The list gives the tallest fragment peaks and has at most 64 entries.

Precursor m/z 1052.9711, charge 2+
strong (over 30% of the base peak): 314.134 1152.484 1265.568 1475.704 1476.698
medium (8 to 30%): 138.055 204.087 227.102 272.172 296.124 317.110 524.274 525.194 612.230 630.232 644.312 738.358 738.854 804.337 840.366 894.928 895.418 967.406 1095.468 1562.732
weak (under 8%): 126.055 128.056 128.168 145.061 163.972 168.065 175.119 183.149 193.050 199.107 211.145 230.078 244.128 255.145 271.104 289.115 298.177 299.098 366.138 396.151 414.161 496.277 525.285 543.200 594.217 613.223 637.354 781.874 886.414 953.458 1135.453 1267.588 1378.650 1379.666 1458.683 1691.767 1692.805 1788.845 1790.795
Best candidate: N(deam)GGSPESPIIGQYC(cam)GNSNPR [almost certain]
Modifications: deamidation on N1 and carbamidomethylation on C14
Molecular formula: C86H133N27O33S
Mass error: -0.2 ppm
Bonds covered: 14 of 19
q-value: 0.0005
Protein match: Cubilin (CUBN, O60494)
Measured neutral mass: 2103.928 Da
Order taken from the database: N1-G3, G15-N18
Annotated peaks: 175.119 [y1], 272.172 [y2], 644.312 [y6], 804.337 [y7], 967.406 [y8], 1095.468 [y9], 1152.484 [y10], 1265.568 [y11], 1378.650 [y12], 1475.704 [y13], 738.358 [y13²⁺], 1562.732 [y14], 781.874 [y14²⁺], 1691.767 [y15], 1788.845 [y16], 894.928 [y16²⁺], 230.078 [b3], 317.110 [b4], 414.161 [b5], 543.200 [b6], 630.232 [b7], 840.366 [b9], 953.458 [b10], 255.145 [y2-NH3], 1135.453 [y10-NH3], 1458.683 [y13-NH3], 886.414 [y16-NH3²⁺], 299.098 [b4-H2O], 396.151 [b5-H2O], 525.194 [b6-H2O], 612.230 [b7-H2O], 145.061 [a2], 289.115 [a4], 183.149 [internal-PI-CO], 199.107 [internal-PE-CO], 211.145 [internal-PI], 227.102 [internal-PE], 296.124 [internal-SPE-H2O], 298.177 [internal-SPI], 314.134 [internal-SPE], 524.274 [internal-PESPI], 637.354 [internal-PESPII], 738.854 [y13²⁺+i], 1476.698 [y13+i]

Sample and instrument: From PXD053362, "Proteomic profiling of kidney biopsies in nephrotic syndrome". Source organism: Homo sapiens. Sample details: material: laser-microdissected kidney biopsy tissue (FFPE); clinical group: idiopathic nephrotic syndrome. The peptides result from digestion with trypsin. Data were collected with HCD fragmentation on Orbitrap Exploris 480.